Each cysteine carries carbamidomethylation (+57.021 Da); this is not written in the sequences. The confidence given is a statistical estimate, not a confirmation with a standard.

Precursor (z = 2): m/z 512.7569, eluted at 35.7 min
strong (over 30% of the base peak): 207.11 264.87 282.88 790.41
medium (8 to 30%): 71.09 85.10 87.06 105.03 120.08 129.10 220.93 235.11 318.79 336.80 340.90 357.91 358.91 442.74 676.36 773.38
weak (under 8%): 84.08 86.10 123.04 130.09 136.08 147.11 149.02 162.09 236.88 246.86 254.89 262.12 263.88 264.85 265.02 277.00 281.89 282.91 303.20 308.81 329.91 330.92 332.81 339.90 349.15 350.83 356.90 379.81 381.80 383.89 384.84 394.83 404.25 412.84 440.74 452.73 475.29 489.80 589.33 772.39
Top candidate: SFNSNATGVK (very strong, 99%)
Formula: C43H69N13O16 | Explained intensity: 44% | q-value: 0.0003 | Species: Trypanosoma cruzi | Neutral mass: 1023.499 Da
Peak assignments:
147.11 → y1
303.20 → y3
404.25 → y4
475.29 → y5
589.33 → y6
676.36 → y7
790.41 → y8
235.11 → b2
349.15 → b3
129.10 → y1-H2O
130.09 → y1-NH3
772.39 → y8-H2O
773.38 → y8-NH3
207.11 → a2
84.08 → K-NH3 immonium
87.06 → N immonium
120.08 → F immonium

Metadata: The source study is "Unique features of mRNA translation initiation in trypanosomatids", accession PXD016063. The study covers Leishmania tarentolae and Trypanosoma cruzi strain CL Brener. Protease: trypsin. Measured on Q Exactive.